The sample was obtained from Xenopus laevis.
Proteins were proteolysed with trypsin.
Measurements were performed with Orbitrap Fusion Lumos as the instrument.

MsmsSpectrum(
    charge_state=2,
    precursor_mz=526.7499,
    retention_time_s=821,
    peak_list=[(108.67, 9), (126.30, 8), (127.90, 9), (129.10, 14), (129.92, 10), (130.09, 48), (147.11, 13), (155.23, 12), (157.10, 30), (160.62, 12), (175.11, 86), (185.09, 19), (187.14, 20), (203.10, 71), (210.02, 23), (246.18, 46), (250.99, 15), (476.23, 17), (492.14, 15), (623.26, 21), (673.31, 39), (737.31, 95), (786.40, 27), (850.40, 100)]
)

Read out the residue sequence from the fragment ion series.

For the precursor at m/z 526.7499 in charge state 2+, the neutral mass is 1051.485 Da.

Here is the y series, read from the C-terminus and starting from water plus a proton (19.018):
y1 147.11: +128.09 = K
y2 246.18: +99.07 = V
y4 476.23: +230.05 = tentatively D + D
y5 623.26: +147.03 = M(+15.99)
y6 737.31: +114.05 = N
y7 850.40: +113.09 = L/I
What is left from the last y ion to MH+: 202.09 = possibly A + M, or T + T

That gives [202.09]LNM(ox)[230.05]VK; these steps do not settle the rest. L = Leu or Ile.

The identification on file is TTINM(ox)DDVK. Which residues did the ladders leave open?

TT accounts for the 202.09 gap (calc. 202.095).
DD accounts for the 230.05 gap (calc. 230.054).
Whole peptide: calculated 1051.486 Da, measured 1051.485.

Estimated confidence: confident
Peaks accounted for: 147.11: y1, 246.18: y2, 476.23: y4, 623.26: y5, 737.31: y6, 850.40: y7, 203.10: b2, 129.10: y1-H2O, 130.09: y1-NH3, 673.31: y6-CH4SO, 786.40: y7-CH4SO, 185.09: b2-H2O, 175.11: a2